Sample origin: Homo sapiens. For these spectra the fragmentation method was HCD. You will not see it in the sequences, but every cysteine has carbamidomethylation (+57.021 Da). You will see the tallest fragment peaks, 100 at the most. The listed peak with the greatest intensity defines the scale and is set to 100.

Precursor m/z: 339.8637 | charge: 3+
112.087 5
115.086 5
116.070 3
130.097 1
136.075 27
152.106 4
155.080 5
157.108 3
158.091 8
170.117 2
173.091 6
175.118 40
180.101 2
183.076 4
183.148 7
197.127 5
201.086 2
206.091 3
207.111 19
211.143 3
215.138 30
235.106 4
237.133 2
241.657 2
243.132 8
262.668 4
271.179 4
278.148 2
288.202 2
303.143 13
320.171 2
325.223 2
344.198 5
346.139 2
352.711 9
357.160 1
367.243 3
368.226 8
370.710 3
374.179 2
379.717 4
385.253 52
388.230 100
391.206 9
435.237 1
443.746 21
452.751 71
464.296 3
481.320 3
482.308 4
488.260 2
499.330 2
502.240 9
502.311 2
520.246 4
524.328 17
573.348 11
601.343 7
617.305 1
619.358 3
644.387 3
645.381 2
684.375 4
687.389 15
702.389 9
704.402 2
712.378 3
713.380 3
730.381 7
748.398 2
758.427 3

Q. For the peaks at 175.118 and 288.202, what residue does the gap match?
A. The two peaks differ by 113.084; this matches leucine or isoleucine (L/I), residue mass 113.084.

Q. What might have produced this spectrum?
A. LEAYRPIR, 99%

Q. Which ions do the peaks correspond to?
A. 112.087 is imm R-NH3, 136.075 is imm Y, 157.108 is y1-H2O+, 158.091 is y1-NH3+, 173.091 is int. EA-CO, 175.118 is y1+, 183.076 is int. EA-H2O, 183.148 is int. PI-CO, 201.086 is int. EA, 207.111 is int. AY-CO, 211.143 is int. PI, 215.138 is a2+, 235.106 is int. AY, 243.132 is b2+, 262.668 is y4-NH3++, 271.179 is y4++, 288.202 is y2+, 320.171 is int. YR, 344.198 is y5-NH3++, 352.711 is y5++, 367.243 is y3-H2O+, 368.226 is y3-NH3+, 379.717 is y6-NH3++, 385.253 is y3+, 388.230 is y6++, 391.206 is int. AYR, 443.746 is y7-H2O++, 452.751 is y7++, 488.260 is int. AYRP, 520.246 is int. EAYR, 524.328 is y4-NH3+, 687.389 is y5-NH3+, 702.389 is a6+, 712.378 is b6-H2O+, 730.381 is b6+, 758.427 is y6-NH3+